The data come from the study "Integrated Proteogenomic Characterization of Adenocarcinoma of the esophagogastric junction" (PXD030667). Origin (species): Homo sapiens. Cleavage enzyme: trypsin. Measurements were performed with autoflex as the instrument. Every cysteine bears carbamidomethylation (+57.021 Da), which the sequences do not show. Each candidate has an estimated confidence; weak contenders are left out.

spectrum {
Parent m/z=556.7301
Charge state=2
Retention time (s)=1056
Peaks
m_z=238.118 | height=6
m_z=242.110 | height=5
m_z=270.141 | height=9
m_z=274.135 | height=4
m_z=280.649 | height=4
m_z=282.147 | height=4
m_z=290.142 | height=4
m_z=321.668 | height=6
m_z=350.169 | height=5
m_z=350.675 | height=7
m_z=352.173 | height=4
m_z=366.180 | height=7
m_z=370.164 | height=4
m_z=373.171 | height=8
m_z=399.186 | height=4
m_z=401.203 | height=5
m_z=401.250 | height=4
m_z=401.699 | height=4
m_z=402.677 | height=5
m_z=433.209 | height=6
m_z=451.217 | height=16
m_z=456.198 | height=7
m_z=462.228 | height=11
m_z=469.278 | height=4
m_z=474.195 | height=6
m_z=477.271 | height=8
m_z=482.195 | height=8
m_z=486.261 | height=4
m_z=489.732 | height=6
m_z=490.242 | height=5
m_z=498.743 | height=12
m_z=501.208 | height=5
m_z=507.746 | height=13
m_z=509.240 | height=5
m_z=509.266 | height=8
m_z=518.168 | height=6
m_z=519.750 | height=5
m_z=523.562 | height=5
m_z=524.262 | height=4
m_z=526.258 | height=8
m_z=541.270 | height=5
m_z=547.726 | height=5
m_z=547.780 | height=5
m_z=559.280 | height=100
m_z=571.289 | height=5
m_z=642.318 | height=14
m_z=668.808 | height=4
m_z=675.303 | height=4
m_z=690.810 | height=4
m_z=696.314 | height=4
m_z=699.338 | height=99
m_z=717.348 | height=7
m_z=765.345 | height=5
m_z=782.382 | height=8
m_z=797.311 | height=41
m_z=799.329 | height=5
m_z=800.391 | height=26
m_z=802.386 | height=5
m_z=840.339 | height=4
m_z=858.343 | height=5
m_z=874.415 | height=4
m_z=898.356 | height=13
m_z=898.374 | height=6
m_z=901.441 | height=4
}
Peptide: (+42.01)-ATTGT(+79.97)PTADR [99%]
Modifications: acetylation on the N-terminus and phosphorylation on T5; Formula: C41H70N13O21P; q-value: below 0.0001; Protein: Dipeptidyl peptidase 9 (DPP9, Q86TI2); Residues: 2-11; Taxon: Homo sapiens; Measured neutral mass: 1111.446 Da; Order taken from the database: A1-T2, T7-A8, D9-R10
What each peak is:
y5: 559.280
y7-H3PO4: 699.338
y7: 797.311
y8-H3PO4: 800.391
y9-H3PO4^2: 451.217
y6-H3PO4: 642.318
precursor-H3PO4^2: 507.746
y4: 462.228
int. PTA: 270.141
b4: 373.171
b5-H3PO4: 456.198
y6-H3PO4^2: 321.668
y8: 898.374
y5-H2O: 541.270
precursor-H2O^2: 547.726
y7-H3PO4^2: 350.169
y9-H3PO4: 901.441
y2: 290.142